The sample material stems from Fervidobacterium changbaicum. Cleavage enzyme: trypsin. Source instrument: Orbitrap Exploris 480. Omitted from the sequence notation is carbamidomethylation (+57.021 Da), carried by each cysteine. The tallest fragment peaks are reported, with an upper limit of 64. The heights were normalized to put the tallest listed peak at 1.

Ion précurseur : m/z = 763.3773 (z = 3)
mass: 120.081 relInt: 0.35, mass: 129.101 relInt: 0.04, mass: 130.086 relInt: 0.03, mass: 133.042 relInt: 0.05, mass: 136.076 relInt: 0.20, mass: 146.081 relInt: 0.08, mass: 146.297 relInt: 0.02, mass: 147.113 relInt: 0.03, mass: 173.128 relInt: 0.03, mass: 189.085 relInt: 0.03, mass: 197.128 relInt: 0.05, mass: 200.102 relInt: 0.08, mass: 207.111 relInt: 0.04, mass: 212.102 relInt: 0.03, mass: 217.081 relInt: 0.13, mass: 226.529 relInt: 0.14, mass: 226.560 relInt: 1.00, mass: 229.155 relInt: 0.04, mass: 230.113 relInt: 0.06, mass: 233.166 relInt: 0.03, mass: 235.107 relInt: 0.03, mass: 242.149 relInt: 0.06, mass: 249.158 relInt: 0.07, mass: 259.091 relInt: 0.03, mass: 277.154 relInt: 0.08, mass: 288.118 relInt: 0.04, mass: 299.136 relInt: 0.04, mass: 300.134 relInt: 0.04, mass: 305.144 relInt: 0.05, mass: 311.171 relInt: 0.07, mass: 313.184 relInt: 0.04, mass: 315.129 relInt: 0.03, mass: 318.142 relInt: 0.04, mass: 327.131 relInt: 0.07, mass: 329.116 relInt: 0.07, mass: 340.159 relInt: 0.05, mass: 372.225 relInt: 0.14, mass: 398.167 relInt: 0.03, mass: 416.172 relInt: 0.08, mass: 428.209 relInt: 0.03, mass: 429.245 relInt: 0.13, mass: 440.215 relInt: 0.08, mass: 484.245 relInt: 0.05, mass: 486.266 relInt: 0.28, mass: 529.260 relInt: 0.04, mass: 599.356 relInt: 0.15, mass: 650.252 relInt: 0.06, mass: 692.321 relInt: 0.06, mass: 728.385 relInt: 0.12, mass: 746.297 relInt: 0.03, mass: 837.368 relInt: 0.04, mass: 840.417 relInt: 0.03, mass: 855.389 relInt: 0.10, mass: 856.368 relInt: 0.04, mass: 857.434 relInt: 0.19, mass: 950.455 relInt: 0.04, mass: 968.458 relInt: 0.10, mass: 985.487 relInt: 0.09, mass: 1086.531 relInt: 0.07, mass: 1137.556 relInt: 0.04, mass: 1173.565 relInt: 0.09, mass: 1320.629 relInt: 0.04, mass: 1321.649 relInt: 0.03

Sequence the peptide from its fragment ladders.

The precursor sits at m/z 763.3773 with charge 3+, so the neutral mass is 2287.110 Da.

y series, reading in from the C-terminus, initial value water plus a proton (19.018):
y1 147.113: +128.095 = K
y? 372.225: +225.112 = a gap that could be P + Q
y? 429.245: +57.020 = G
y? 486.266: +57.021 = G
y? 599.356: +113.090 = L/I
y? 728.385: +129.029 = E
y? 857.434: +129.049 = E
y? 985.487: +128.053 = Q
y? 1086.531: +101.044 = T
y? 1173.565: +87.034 = S
y? 1320.629: +147.064 = F
Spacing between the final y ion and MH+: 967.49 = an unread stretch

In the b series, reading runs from the N-terminus and begins at a proton (1.007):
b2 217.081: +216.074 = a gap that could be D + T, or E + S
b3 288.118: +71.037 = A
b4 416.172: +128.054 = Q
b5 529.260: +113.088 = L/I
b6 692.321: +163.061 = Y
b7 855.389: +163.068 = Y
b8 968.458: +113.069 = L/I

That gives [gap 216.074]AQLYYLFSTQEELGG[gap 225.112]K; these steps do not settle the rest. L stands for leucine or isoleucine, which have the same mass.

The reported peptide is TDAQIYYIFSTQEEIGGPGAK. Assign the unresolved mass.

216.074 Da is TD, whose residues add up to 216.075.
225.112 Da is PGA, whose residues add up to 225.111.
Calculated mass 2287.101 Da; observed 2287.110 Da.

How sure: 0.99
Interpreted peaks:
120.081	imm(F)
486.266	y6
136.076	imm(Y)
857.434	y9
599.356	y7
372.225	y4
429.245	y5
217.081	b2
728.385	y8
968.458	b8
855.389	b7
985.487	y10
1173.565	y12
416.172	b4
277.154	internal IY
440.215	internal IYY
200.102	internal AQ
249.158	internal IY-CO
1086.531	y11
327.131	internal YY
230.113	internal TQ
692.321	b6
242.149	internal QI
484.245	y10-H2O++
299.136	internal YY-CO
529.260	b5
313.184	internal AQI
288.118	b3
129.101	y1-H2O
1320.629	y13
950.455	b8-H2O
837.368	b7-H2O
207.111	internal FS-CO
147.113	y1
315.129	internal DAQ
235.107	internal FS
398.167	b4-H2O
212.102	internal GGP
189.085	a2
130.086	y1-NH3
259.091	internal EE
840.417	y9-NH3
428.209	internal DAQI